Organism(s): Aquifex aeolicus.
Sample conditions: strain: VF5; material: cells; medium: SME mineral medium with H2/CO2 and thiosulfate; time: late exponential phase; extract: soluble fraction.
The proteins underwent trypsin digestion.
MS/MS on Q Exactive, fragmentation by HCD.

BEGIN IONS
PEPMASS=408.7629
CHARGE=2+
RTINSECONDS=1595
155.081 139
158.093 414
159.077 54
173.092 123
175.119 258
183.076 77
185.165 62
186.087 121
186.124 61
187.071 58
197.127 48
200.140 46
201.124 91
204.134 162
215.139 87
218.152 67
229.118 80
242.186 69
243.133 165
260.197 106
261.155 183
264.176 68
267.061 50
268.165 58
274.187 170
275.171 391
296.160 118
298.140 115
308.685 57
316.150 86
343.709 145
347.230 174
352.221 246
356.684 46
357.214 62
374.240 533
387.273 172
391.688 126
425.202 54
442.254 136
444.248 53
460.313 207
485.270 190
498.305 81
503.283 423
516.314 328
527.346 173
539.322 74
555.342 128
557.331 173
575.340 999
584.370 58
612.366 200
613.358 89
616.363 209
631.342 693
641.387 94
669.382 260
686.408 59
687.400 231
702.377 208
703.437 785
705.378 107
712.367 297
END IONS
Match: IKDISIK
Certainty: 45%
Lower-ranked matches: LKDLSLK, 45%
The I/L forms fit the peaks equally well.
Observed mass: 815.511 Da
Peak labels for the first candidate:
| m/z | ion |
|---|---|
| 260.20 | y2 +IK |
| 347.23 | y3 +S |
| 460.31 | y4 +I |
| 575.34 | y5 +D |
| 703.44 | y6 +K |
| 352.22 | y6 2+ |
| 242.19 | b2 +IK |
| 357.21 | b3 +D |
| 557.33 | b5 +IS |
| 686.41 | y6-NH3 |
| 343.71 | y6-NH3 2+ |
| 539.32 | b5-H2O |
| 298.14 | internal DIS-H2O |
| 316.15 | internal DIS |
| 444.25 | internal KDIS |
Likely co-fragmented peptide: RVWIGGK (2+, m/z 408.25): y2 204.13, y3 261.16, y4 374.24, b3 442.25, b4 555.34, b5 612.37, b6 669.38